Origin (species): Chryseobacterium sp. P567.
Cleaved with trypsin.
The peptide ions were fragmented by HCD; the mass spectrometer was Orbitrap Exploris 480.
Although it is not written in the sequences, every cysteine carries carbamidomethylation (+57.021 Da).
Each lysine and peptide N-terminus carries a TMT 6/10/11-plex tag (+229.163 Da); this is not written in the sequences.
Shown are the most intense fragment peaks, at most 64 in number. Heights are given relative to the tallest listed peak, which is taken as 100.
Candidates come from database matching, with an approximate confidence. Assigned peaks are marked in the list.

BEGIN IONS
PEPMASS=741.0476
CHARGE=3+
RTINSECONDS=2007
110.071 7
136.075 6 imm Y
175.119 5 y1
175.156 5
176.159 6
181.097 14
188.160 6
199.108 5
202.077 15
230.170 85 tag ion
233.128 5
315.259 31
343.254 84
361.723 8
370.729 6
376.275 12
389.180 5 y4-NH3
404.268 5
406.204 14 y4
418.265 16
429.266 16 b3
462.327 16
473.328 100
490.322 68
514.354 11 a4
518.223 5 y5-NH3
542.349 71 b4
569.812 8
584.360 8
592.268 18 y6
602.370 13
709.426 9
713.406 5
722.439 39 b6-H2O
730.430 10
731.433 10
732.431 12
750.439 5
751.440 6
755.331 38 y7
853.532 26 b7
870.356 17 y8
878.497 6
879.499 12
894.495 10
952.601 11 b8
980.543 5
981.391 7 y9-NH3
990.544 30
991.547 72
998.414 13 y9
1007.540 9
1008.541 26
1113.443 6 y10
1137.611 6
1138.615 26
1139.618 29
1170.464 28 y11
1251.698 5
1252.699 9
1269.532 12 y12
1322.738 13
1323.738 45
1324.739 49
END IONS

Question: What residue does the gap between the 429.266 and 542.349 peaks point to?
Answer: Gap: 113.083 | Match: leucine or isoleucine (L/I) | Residue mass: 113.084

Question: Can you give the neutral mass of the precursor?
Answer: Subtract 1.00728 from the m/z and multiply the result by 3: 2220.121 Da.

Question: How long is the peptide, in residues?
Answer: Number of residues: 20.

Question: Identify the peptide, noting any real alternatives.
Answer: AAGIPTIVVGDQN[Deamidated]YGEGSSR, 0.99

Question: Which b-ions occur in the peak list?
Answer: b3, b4, b7 and b8.

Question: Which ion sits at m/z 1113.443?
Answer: The peak at m/z 1113.443 is the ion y10, which here means the last 10 residues (DQNYGEGSSR), charge 1+.